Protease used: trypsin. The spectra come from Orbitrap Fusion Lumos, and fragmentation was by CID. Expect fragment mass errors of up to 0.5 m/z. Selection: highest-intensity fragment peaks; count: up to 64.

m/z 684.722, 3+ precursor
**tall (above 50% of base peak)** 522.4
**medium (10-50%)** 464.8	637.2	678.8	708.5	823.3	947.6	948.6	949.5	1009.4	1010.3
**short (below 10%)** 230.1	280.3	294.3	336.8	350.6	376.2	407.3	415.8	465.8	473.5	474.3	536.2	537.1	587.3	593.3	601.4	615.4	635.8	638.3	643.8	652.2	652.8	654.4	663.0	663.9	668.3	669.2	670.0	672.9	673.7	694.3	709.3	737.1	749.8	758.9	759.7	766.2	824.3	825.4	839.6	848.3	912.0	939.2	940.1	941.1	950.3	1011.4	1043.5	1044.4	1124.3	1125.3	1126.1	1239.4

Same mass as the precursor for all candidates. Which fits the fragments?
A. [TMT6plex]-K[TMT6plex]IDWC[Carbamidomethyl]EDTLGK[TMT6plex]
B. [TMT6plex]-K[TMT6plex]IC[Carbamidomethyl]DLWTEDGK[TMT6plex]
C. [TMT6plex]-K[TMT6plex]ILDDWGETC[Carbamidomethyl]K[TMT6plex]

Candidate C, [TMT6plex]-K[TMT6plex]ILDDWGETC[Carbamidomethyl]K[TMT6plex]. Count the b and y ions that match: 4 for A, 5 for B and 19 for C.

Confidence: 99%
Explained peaks:
ion	m/z
b5 2+	522.4
b4 2+	464.8
y6	1009.4
b8 2+	708.5
precursor-H2O 3+	678.8
y6 iso1	1010.3
y5	823.3
y3	637.2
b6 2+	615.4
y7	1124.3
b7 2+	643.8
b3 2+	407.3
y2	536.2
b9 2+	758.9
y3 iso1	638.3
y5 iso1	824.3
y7 iso1	1125.3
y4	766.2
y1	376.2
b5	1043.5
b9-H2O 2+	749.8
b5 iso1	1044.4
b2 2+	350.6
y2 iso1	537.1
y8	1239.4